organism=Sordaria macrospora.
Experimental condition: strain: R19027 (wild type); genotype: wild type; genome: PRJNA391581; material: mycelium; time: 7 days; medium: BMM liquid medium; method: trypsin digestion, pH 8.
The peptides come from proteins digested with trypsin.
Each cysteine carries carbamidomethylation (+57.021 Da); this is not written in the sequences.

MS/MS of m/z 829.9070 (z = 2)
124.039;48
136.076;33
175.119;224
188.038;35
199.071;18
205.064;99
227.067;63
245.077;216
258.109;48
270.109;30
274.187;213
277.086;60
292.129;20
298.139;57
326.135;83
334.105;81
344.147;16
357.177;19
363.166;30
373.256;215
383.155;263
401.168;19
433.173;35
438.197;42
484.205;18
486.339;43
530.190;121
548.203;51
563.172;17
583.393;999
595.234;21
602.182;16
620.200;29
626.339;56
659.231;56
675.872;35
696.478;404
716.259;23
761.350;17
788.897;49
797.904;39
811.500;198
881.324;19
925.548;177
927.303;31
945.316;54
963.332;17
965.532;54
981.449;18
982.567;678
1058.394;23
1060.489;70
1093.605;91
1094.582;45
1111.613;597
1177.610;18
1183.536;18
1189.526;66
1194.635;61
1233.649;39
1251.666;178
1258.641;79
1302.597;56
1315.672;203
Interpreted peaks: 175.119 = y1, 205.064 = internal GM(+15.99), 227.067 = b2-H2O, 245.077 = b2, 274.187 = y2, 277.086 = internal M(+15.99)E, 326.135 = b3-H2O, 334.105 = internal GM(+15.99)E, 344.147 = b3, 373.256 = y3, 383.155 = b4-H2O, 401.168 = b4, 433.173 = internal VGM(+15.99)E, 484.205 = b5-CH4SO, 486.339 = y4, 530.190 = b5-H2O, 548.203 = b5, 583.393 = y5, 659.231 = b6-H2O, 696.478 = y6, 716.259 = b7-H2O, 797.904 = p-CH4SO 2+, 811.500 = y7, 925.548 = y8, 945.316 = b9-H2O, 963.332 = b9, 965.532 = y9-NH3, 982.567 = y9, 1093.605 = y10-H2O, 1094.582 = y10-NH3, 1111.613 = y10, 1251.666 = y12-CH4SO, 1258.641 = y11, 1315.672 = y12
Candidate: EDVGM(+15.99)EGNDLPIVVR
Match confidence: 0.99
Modifications: oxidation on M5
Molecular formula: C69H115N19O26S
Calculated monoisotopic mass: 1657.7981 Da
Matched intensity: 85%
Bonds covered: 13 of 14
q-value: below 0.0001
Taxon: Sordaria macrospora
Residues the ladder does not order: E1-D2
Probably mixed in: ADAVLEGELEDNLDR (2+), giving 258.109 = b3, 357.177 = b4, 1060.489 = y9, 1189.526 = y10